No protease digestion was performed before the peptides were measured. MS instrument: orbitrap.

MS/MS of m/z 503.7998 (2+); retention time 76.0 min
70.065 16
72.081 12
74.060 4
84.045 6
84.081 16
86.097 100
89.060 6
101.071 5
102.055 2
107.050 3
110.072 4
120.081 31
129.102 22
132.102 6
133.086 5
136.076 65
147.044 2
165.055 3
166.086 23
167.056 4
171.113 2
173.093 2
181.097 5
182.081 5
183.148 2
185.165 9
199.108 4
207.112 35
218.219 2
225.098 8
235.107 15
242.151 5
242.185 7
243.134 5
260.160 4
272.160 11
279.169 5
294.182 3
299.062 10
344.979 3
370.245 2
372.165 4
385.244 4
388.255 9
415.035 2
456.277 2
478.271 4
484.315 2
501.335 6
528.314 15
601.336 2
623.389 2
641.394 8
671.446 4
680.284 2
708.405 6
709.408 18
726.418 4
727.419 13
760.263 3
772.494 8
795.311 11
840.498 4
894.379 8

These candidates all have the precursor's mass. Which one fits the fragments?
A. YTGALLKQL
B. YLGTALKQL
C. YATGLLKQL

Answer: C

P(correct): 99%
What each peak is: 74.060 imm T, 84.045 imm Q-NH3, 84.081 imm K-NH3, 86.097 imm L/I, 101.071 imm Q, 132.102 y1, 136.076 imm Y, 171.113 internal GL, 173.093 internal AT, 207.112 a2, 235.107 b2, 242.151 y2-H2O, 242.185 internal LK, 243.134 y2-NH3, 260.160 y2, 272.160 internal TGL, 370.245 y3-H2O, 385.244 internal TGLL, 388.255 y3, 484.315 y4-NH3, 501.335 y4, 601.336 b6-H2O, 671.446 y6, 772.494 y7